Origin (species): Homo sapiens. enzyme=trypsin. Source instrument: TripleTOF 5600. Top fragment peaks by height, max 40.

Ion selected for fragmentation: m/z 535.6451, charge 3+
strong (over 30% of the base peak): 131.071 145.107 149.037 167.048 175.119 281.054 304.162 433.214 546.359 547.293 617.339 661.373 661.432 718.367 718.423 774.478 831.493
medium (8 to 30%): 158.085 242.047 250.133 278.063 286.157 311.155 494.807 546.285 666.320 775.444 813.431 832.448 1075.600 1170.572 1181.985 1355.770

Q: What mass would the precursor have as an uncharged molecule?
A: 1603.913 Da, obtained as 3 × (m/z − 1.00728).

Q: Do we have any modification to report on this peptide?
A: Yes, this peptide carries an iTRAQ 8-plex tag on the N-terminus.

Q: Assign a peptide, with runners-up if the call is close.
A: (+304.21)-LQDIITALEER (confident, 99%)

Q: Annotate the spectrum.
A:
y1 175.119
y2 304.162
y4 546.285
b2 546.359
b3 661.373
y6 718.367
b4 774.478
y7-H2O 813.431

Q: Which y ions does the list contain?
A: y1, y2, y4 and y6.

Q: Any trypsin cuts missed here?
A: There are none.

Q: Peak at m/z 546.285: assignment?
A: Ion: y4. m/z: 546.285. Corresponds to the last 4 residues (LEER), charge 1+.

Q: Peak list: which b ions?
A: b2, b3 and b4.